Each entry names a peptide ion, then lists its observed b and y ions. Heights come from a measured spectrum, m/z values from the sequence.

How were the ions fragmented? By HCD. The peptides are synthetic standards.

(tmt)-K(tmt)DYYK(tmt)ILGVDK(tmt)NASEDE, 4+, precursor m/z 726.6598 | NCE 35
1) 351.731	100 [b2++]
2) 628.380	38 [b10+++]
3) 263.087	34 [y2+]
4) 538.007	31 [b7+++]
5) 500.313	27 [b6+++]
6) 557.015	22 [b8+++]
7) 785.480	22 [b12+++]
8) 148.060	19 [y1+]
9) 462.618	19 [b5+++]
10) 693.423	16 [b5++]
11) 809.159	16 [b13+++]
12) 749.965	11 [b6++]
13) 919.526	11 [b16+++]
14) 1021.500	11 [y7+]
15) 590.037	10 [b9+++]
16) 747.466	10 [b11+++]
17) 806.508	10 [b7++]
18) 838.170	10 [b14+++]
19) 942.066	10 [b10++]
20) 881.184	9 [b15+++]
21) 294.218	7 [b1++]
22) 433.263	7 [b3++]
23) 514.794	7 [b4++]
24) 835.018	7 [b8++]
25) 1292.617	7 [y10+]
26) 1101.588	6 [y15++]
27) 884.552	4 [b9++]
28) 1028.582	4 [b4+]
29) 1136.527	4 [y8+]
30) 587.428	3 [b1+]
31) 865.518	3 [b3+]
32) 1405.701	3 [y11+]
33) 392.130	2 [y3+]
34) 479.162	2 [y4+]

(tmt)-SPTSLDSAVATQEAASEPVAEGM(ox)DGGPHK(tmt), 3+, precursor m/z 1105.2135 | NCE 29
1) 1087.583	100 [b9+]
2) 720.361	71 [y12++]
3) 1158.620	71 [b10+]
4) 1439.715	71 [y12+]
5) 988.515	59 [b8+]
6) 724.430	47 [y5+]
7) 830.446	35 [b6+]
8) 376.276	29 [y1+]
9) 1259.668	29 [b11+]
10) 1043.514	24 [y8+]
11) 362.719	18 [y5++]
12) 610.387	18 [y3+]
13) 622.301	18 [y10++]
14) 1172.557	18 [y9+]
15) 1243.594	18 [y10+]
16) 1874.918	18 [b17+]
17) 317.202	12 [b1+]
18) 522.261	12 [y8++]
19) 667.409	12 [y4+]
20) 715.419	12 [b5+]
21) 839.457	12 [y6+]
22) 899.436	12 [y16++]
23) 1387.727	12 [b12+]
24) 1516.769	12 [b13+]
25) 1587.806	12 [b14+]
26) 1655.790	12 [y14+]
27) 1658.844	12 [b15+]
28) 586.782	6 [y9++]
29) 602.335	6 [b4+]
30) 828.398	6 [y14++]
31) 863.917	6 [y15++]
32) 986.493	6 [y7+]
33) 1568.758	6 [y13+]
34) 1726.827	6 [y15+]

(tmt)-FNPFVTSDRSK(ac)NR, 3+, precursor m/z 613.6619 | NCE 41
1) 491.282	100 [b2+]
2) 351.704	22 [y5++]
3) 175.119	19 [y1+]
4) 735.403	16 [b4+]
5) 377.239	15 [b1+]
6) 546.299	13 [y4+]
7) 674.852	12 [y11++]
8) 731.873	6 [y12++]
9) 588.334	5 [b3+]
10) 832.933	5 [b12++]
11) 834.471	5 [b5+]
12) 289.162	3 [y2+]
13) 459.267	3 [y3+]
14) 702.401	3 [y5+]
15) 503.257	2 [y8++]
16) 626.326	2 [y10++]
17) 1137.578	2 [b8+]
18) 409.217	1 [y6++]
19) 552.791	1 [y9++]

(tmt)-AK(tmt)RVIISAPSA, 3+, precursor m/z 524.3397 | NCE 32
1) 649.440	100 [b8++]
2) 274.140	36 [y3+]
3) 613.921	29 [b7++]
4) 741.482	10 [b10++]
5) 457.277	9 [y9++]
6) 570.405	5 [b6++]
7) 177.087	4 [y2+]
8) 513.863	3 [b5++]
9) 345.177	2 [y4+]
10) 407.787	1 [b3++]
11) 697.966	1 [b9++]

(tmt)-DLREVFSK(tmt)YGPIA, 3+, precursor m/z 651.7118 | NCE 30
1) 804.969	100 [y12++]
2) 345.197	62 [b1+]
3) 827.472	23 [b10++]
4) 300.192	14 [y3+]
5) 372.216	14 [b4++]
6) 495.285	11 [b6++]
7) 717.429	11 [b8++]
8) 307.695	9 [b3++]
9) 357.213	9 [y4+]
10) 964.567	9 [y7+]
11) 421.750	8 [b5++]
12) 798.961	6 [b9++]
13) 520.277	5 [y5+]
14) 538.801	5 [b7++]
15) 1210.703	5 [y9+]

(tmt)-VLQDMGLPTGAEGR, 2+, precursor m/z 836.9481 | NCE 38
1) 329.239	100 [b1+]
2) 988.488	88 [y10+]
3) 685.408	77 [b4+]
4) 873.470	62 [b6+]
5) 232.140	58 [y2+]
6) 687.342	48 [y7+]
7) 986.554	45 [b7+]
8) 442.323	39 [b2+]
9) 1344.658	35 [y13+]
10) 175.119	26 [y1+]
11) 1103.515	23 [y11+]
12) 570.381	21 [b3+]
13) 816.449	19 [b5+]
14) 857.448	19 [y9+]
15) 1231.574	19 [y12+]
16) 489.242	11 [y5+]
17) 800.426	8 [y8+]
18) 432.220	6 [y4+]
19) 1498.777	5 [b13+]
20) 361.183	3 [y3+]
21) 1441.756	3 [b12+]
22) 590.289	2 [y6+]

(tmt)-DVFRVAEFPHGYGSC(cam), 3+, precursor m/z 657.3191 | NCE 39
1) 597.329	100 [b8++]
2) 523.795	77 [b7++]
3) 179.048	34 [y1+]
4) 645.856	23 [b9++]
5) 266.081	12 [y2+]
6) 345.197	8 [b1+]
7) 374.221	7 [b4++]
8) 714.385	7 [b10++]
9) 444.266	6 [b2+]
10) 459.274	6 [b6++]
11) 742.896	6 [b11++]
12) 323.102	4 [y3+]
13) 1046.583	4 [b7+]
14) 591.334	3 [b3+]
15) 423.755	2 [b5++]
16) 1193.652	2 [b8+]
17) 486.165	1 [y4+]
18) 680.246	1 [y6+]
19) 777.298	1 [y7+]

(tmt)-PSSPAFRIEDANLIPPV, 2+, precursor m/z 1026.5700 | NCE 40
1) 215.139	100 [y2+]
2) 312.192	72 [y3+]
3) 757.894	49 [b12++]
4) 665.354	20 [b10++]
5) 1329.700	14 [b10+]
6) 814.436	13 [b13++]
7) 501.287	8 [b3+]
8) 669.377	7 [b5+]
9) 1514.780	6 [b12+]
10) 414.255	4 [b2+]
11) 607.840	4 [b9++]
12) 700.872	4 [b11++]
13) 1627.864	4 [b13+]
14) 816.445	3 [b6+]
15) 1214.673	3 [b9+]
16) 870.978	2 [b14++]
17) 972.546	1 [b7+]

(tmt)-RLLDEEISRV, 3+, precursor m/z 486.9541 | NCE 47
1) 364.237	100 [b4++]
2) 493.279	47 [b6++]
3) 193.639	45 [b1++]
4) 428.758	35 [b5++]
5) 361.219	27 [y3+]
6) 474.303	26 [y4+]
7) 603.346	17 [y5+]
8) 732.389	13 [y6+]
9) 985.552	11 [b6+]
10) 250.181	10 [b2++]
11) 727.466	10 [b4+]
12) 847.416	9 [y7+]
13) 386.271	8 [b1+]
14) 549.821	7 [b7++]
15) 274.187	6 [y2+]
16) 306.723	6 [b3++]
17) 118.086	5 [y1+]
18) 612.439	5 [b3+]
19) 856.509	5 [b5+]
20) 499.355	4 [b2+]
21) 593.337	3 [b8++]
22) 302.177	2 [y5++]
23) 960.500	2 [y8+]
24) 1073.584	2 [y9+]

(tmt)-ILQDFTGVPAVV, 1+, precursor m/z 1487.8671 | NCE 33
1) 1004.561	100 [b7+]
2) 1103.630	91 [b8+]
3) 699.424	61 [b4+]
4) 947.540	26 [b6+]
5) 846.492	25 [b5+]
6) 343.254	22 [b1+]
7) 456.338	21 [b2+]
8) 584.397	17 [b3+]
9) 1271.720	8 [b10+]
10) 385.245	7 [y4+]
11) 1370.788	5 [b11+]
12) 217.155	2 [y2+]
13) 1200.683	2 [b9+]

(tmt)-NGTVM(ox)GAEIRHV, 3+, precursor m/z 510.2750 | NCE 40
1) 502.282	100 [b3+]
2) 601.351	66 [b4+]
3) 781.432	49 [y7+]
4) 524.330	31 [y4+]
5) 653.373	29 [y5+]
6) 401.235	19 [b2+]
7) 255.145	17 [y2+]
8) 724.410	12 [y6+]
9) 411.246	10 [y3+]
10) 344.213	7 [b1+]
11) 391.219	5 [y7++]
12) 805.408	5 [b6+]
13) 928.467	5 [y8+]
14) 118.086	3 [y1+]
15) 362.709	3 [y6++]
16) 637.840	3 [b10++]
17) 748.386	3 [b5+]
18) 262.669	2 [y4++]
19) 464.737	2 [y8++]